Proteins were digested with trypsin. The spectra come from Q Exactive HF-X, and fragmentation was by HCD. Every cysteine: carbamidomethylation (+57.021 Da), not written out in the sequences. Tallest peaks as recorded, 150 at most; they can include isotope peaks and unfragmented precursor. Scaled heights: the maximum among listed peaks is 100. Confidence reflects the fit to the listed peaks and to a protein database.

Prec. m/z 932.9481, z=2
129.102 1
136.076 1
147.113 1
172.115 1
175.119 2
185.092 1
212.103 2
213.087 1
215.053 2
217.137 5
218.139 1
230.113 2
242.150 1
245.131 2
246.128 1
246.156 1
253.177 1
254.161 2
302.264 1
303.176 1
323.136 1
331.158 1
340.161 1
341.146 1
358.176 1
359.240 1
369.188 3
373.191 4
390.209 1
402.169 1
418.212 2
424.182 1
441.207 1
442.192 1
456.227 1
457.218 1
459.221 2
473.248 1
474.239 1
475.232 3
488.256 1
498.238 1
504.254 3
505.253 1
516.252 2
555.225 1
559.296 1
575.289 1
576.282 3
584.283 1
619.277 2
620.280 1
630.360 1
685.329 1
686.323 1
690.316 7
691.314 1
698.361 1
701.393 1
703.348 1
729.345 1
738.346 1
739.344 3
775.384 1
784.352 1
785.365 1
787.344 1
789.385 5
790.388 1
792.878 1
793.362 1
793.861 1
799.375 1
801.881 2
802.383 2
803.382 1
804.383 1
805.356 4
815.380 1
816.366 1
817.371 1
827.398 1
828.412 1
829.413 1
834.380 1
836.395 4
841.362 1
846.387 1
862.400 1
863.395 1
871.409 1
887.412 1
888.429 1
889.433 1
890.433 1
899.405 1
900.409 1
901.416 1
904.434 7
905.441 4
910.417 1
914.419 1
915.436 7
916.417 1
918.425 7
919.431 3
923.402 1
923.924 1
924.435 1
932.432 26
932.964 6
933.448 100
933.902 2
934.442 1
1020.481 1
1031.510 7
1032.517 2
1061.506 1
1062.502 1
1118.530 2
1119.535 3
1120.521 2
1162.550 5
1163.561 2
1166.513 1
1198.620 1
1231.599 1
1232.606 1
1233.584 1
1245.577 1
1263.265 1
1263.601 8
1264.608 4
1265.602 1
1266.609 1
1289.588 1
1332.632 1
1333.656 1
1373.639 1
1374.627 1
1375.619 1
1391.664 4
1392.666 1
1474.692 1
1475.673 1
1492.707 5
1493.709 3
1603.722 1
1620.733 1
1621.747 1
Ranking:
1. MIQTQTMLEVADNSGAR - firm
Modified residues: none
Molecular formula: C75H129N23O28S2
Matched intensity: 34%
Measured neutral mass: 1863.882 Da
Order not shown by the fragments: M1-I2
What each peak is:
1263.601	y12
918.425	y9
1031.510	y10
690.316	y7
217.137	a2
1162.550	y11
1492.707	y14
789.385	y8
373.191	b3
1391.664	y13
1264.608	y12 isotope
504.254	y5
1493.709	y14 isotope
919.431	y9 isotope
516.252	y10++
801.881	y15-H2O++
1032.517	y10 isotope
619.277	y6
230.113	internal-QT
1163.561	y11 isotope
245.131	b2
175.119	y1
212.103	internal-QT-H2O
459.221	internal-QTQT
802.383	y15-H2O++ isotope
474.239	b4
1392.666	y13 isotope
242.150	internal-IQ
790.388	y8 isotope
703.348	b6
691.314	y7 isotope
685.329	b6-H2O
1374.627	y13-NH3
686.323	b6-NH3
900.409	y9-H2O
390.209	y4
456.227	b4-H2O
1266.609	y12 3rd isotope
303.176	y3
1603.722	y15-NH3
816.366	b7-H2O
1265.602	y12 2nd isotope
1375.619	y13-NH3 isotope
1373.639	y13-H2O
620.280	y6 isotope
246.156	y2
584.283	b5-H2O
505.253	y5 isotope
901.416	y9-H2O isotope
1474.692	y14-H2O
834.380	b7
817.371	b7-H2O isotope
738.346	y14-NH3++
1475.673	b13
1245.577	y12-H2O
218.139	a2 isotope